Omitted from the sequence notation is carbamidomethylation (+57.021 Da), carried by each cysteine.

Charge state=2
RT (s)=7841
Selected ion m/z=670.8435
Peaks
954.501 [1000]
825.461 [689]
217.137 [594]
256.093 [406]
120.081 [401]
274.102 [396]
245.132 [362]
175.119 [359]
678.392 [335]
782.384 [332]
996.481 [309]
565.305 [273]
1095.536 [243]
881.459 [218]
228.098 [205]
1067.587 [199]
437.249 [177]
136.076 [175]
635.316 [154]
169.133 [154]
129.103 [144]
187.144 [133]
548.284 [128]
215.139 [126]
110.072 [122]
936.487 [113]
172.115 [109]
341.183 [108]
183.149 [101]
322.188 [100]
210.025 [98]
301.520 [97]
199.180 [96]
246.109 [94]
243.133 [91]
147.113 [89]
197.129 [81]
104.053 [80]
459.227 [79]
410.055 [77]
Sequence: DGTIEFLQYVR
Match confidence: 99%
Modifications: none | Formula: C61H93N15O19 | Calculated monoisotopic mass: 1339.6772 Da | Precursor mass error: -3.6 ppm | Explained intensity: 57% | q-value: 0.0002 | Observed mass: 1339.672 Da | Stretches of unproven order: D1-T3, Y9-V10
Annotation:
- imm. F, 120.081
- imm. Y, 136.076
- y1, 175.119
- int TI-CO, 187.144
- int TI-H2O, 197.129
- int TI, 215.139
- int IE, 243.133
- a3, 246.109
- b3-H2O, 256.093
- b3, 274.102
- y3, 437.249
- y4-NH3, 548.284
- y4, 565.305
- y5, 678.392
- y6, 825.461
- y7-H2O, 936.487
- y7, 954.501
- y8, 1067.587

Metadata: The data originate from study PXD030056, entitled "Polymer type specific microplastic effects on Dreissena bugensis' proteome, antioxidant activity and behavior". The sample was taken from Dreissena rostriformis bugensis. Experimental condition: material: digestive gland. The digestion used trypsin. Data acquired on Q Exactive HF-X.